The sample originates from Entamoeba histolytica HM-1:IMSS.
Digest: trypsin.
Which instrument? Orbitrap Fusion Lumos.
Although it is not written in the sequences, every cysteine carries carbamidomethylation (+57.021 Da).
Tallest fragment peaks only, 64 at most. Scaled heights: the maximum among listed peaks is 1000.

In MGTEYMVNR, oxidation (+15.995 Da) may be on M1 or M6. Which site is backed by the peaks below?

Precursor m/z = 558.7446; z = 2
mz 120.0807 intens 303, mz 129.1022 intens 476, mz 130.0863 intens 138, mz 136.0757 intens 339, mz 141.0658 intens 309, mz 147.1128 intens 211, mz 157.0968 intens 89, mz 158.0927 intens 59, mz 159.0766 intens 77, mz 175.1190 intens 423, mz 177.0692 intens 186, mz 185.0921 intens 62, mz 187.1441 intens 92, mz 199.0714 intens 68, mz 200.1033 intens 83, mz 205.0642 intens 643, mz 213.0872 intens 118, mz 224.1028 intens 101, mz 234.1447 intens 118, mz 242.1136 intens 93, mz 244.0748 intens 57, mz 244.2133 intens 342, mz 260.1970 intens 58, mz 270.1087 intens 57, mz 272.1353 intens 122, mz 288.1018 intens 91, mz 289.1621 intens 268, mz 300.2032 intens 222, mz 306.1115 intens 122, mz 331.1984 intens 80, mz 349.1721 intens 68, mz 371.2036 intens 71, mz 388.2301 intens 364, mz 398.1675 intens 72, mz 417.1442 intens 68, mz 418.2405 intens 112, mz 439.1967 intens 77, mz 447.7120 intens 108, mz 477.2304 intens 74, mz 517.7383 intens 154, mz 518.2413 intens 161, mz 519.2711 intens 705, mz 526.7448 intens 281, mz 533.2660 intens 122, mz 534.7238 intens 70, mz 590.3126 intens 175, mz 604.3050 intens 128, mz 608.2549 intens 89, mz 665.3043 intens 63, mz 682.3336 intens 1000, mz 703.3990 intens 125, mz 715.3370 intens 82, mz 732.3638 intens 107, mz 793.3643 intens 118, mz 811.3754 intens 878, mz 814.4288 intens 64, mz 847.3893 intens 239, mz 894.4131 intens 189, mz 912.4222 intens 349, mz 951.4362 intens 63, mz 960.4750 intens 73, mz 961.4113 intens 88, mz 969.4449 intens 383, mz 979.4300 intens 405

With the modification on M1 there is a fit to y4 at 519.2711, y5 at 682.3336 and y6 at 811.3754; with it on M6 there is not. So it is M1: M(+15.99)GTEYMVNR.

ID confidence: 99%
Matched peaks: 136.0757 Y immonium; 141.0658 b2-CH4SO; 158.0927 y1-NH3; 159.0766 int(GT); 175.1190 y1; 177.0692 a2; 205.0642 b2; 242.1136 b3-CH4SO; 272.1353 y2-NH3; 288.1018 b3-H2O; 289.1621 y2; 306.1115 b3; 371.2036 y3-NH3; 388.2301 y3; 417.1442 b4-H2O; 447.7120 y7-H2O++; 519.2711 y4; 526.7448 parent-CH4SO++; 665.3043 y5-NH3; 682.3336 y5; 793.3643 y6-H2O; 811.3754 y6; 894.4131 y7-H2O; 912.4222 y7; 951.4362 y8-H2O; 969.4449 y8